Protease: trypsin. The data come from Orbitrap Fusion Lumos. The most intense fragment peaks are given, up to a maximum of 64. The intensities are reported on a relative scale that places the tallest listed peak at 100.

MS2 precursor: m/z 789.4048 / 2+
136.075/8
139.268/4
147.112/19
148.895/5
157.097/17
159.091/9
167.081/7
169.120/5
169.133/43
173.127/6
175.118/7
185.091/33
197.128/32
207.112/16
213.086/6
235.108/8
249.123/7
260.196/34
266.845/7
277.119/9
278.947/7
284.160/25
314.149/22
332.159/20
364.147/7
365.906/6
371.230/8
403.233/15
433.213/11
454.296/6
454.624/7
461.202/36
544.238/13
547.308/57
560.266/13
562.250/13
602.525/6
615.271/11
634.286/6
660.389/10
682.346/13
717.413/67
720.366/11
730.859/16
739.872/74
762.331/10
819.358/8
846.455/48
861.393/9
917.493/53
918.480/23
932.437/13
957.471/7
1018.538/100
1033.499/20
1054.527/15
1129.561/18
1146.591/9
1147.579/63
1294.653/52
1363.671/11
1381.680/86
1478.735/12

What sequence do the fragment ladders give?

The uncharged mass of the precursor at m/z 789.4048 (2+) is 1576.795 Da.

y ions: C-terminus first, starting mass water plus a proton (19.018):
y1 147.112: +128.094 = K
y2 260.196: +113.084 = L/I
y(n) 547.308: +287.112 = a gap that may be T + W (this step gives no order)
y(n) 660.389: +113.081 = L/I
y(n) 717.413: +57.024 = G
y(n) 846.455: +129.042 = E
y(n) 917.493: +71.038 = A
y(n) 1018.538: +101.045 = T
y(n) 1147.579: +129.041 = E
y(n) 1294.653: +147.074 = F
y(n) 1381.680: +87.027 = S
y(n) 1478.735: +97.055 = P
From the end of the y ladder to the whole peptide (MH+): 99.07 = V

In the b series, reading runs from the N-terminus and begins at a proton (1.007):
b2 197.128: +196.121 = a gap that may be P + V (this step gives no order)
b3 284.160: +87.032 = S
b5 560.266: +276.106 = a gap that may be E + F (this step gives no order)
b(n) 861.393: +301.127 = a gap, not read here

So far the sequence reads VPSFETAEGL<287.112>LK, with masses in place of the unread parts. Each L may be isoleucine.

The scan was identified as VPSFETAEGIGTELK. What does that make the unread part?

GTE weighs 287.112, for the gap of 287.112.
Its calculated mass is 1576.798 Da, and the precursor gives 1576.795.

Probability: 0.99
Fragment assignments:
mz,ion
1018.538,y10
1381.680,y13
739.872,y14^2
717.413,y7
1147.579,y11
547.308,y5
917.493,y9
1294.653,y12
846.455,y8
169.133,a2
461.202,int PSFE
260.196,y2
185.091,int PS
197.128,b2
284.160,b3
314.149,int PSF-H2O
332.159,int PSF
147.112,y1
1129.561,y11-H2O
157.097,int PS-CO
207.112,int SF-CO
730.859,y14-H2O^2
560.266,b5
682.346,y13-H2O^2
562.250,int PSFET
1478.735,y14
1363.671,y13-H2O
660.389,y6
277.119,int FE
861.393,b8
235.108,int SF
371.230,y3-H2O
167.081,int PS-H2O
364.147,int SFE
249.123,int FE-CO